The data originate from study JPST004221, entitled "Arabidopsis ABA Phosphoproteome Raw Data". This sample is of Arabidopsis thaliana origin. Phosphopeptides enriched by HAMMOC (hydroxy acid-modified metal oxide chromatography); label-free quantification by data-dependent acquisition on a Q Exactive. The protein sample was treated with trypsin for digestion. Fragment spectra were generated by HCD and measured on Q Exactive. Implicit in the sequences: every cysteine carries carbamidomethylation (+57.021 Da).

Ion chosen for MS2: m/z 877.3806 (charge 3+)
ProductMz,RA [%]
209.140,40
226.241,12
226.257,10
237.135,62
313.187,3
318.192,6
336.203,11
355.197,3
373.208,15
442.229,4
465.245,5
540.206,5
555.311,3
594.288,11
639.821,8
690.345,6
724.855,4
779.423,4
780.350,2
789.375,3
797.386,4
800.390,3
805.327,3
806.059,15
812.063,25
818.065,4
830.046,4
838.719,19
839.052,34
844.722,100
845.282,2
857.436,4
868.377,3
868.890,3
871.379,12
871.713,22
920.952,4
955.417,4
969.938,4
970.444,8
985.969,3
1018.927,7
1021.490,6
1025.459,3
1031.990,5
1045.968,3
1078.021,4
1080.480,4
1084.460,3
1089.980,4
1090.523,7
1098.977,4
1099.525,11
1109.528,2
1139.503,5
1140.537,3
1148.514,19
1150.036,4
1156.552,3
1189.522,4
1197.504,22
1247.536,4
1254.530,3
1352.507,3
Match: HVVEEPSKDEKTS[+79.9663]ESGSALS[+79.9663]PEK (95%)
Modified residues: phosphorylation on S13 and phosphorylation on S20; Chemical formula: C103H170N28O48P2; Theoretical neutral mass: 2629.1198 Da; Bond coverage: 12 of 22
Marked peaks: 373.208 [y3]; 540.206 [y4]; 868.377 [y8]; 955.417 [y9]; 1084.460 [y10]; 1352.507 [y12]; 805.327 [y14^2+]; 1018.927 [y18^2+]; 1197.504 [y21^2+]; 237.135 [b2]; 336.203 [b3]; 465.245 [b4]; 594.288 [b5]; 1021.490 [b9]; 639.821 [b11^2+]; 690.345 [b12^2+]; 1045.968 [b19^2+]; 355.197 [y3-18]; 442.229 [y4-98]; 555.311 [y5-98]; 857.436 [y9-98]; 1254.530 [y12-98]; 969.938 [y18-98^2+]; 1098.977 [y20-98^2+]; 1148.514 [y21-98^2+]; 318.192 [b3-18]; 724.855 [b13-98^2+]; 789.375 [b14-98^2+]; 1080.480 [b20-98^2+]; 209.140 [a2]; 844.722 [parent-98^3+]; 871.379 [parent-18^3+]; 871.713 [parent-17^3+]; 313.187 [int. PSK]; 970.444 [y18-98^2+ isotope]